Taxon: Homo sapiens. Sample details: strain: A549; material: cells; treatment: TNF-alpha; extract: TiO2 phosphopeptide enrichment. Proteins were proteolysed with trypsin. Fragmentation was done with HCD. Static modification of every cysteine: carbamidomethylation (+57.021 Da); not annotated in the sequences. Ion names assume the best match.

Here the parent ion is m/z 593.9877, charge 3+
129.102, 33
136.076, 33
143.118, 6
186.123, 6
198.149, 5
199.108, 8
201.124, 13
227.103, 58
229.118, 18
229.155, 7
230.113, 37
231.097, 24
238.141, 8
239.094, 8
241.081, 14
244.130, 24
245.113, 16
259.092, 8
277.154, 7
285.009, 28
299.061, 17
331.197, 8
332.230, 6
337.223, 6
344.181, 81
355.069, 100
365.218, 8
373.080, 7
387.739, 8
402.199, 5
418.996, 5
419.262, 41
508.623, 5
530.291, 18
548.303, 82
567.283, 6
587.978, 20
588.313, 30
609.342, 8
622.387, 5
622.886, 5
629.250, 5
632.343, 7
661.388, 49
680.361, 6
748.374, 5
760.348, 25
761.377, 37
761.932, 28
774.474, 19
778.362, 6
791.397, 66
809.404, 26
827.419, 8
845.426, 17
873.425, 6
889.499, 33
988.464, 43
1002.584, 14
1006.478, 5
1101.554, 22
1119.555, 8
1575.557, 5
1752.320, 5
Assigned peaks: y3 332.230; y4 419.262; y5 548.303; y6 661.388; y6(2+) 331.197; y7 774.474; y7(2+) 387.739; y8 889.499; y9 1002.584; y11(2+) 622.387; b2 259.092; b6 778.362; b8 1006.478; b9 1119.555; y1-18 129.102; y5-18 530.291; b2-18 241.081; b6-18 760.348; b8-18 988.464; b9-18 1101.554; a2 231.097; prec-18(3+) 587.978; prec-17(3+) 588.313; int GK 186.123; int LD-28 201.124; int LD 229.118; int DK 244.130; int ESGK 402.199; immonium Y 136.076; y11(2+) iso1 622.886
Candidates: {"EQ(deam)YDKILDLIESGKK": "almost certain"}
Elemental formula: C79H130N18O28 | Explained intensity: 49% | Observed mass: 1778.941 Da | Residues whose order the peaks leave open: E1-Q2, Y3-D4, K5-I6, G13-K15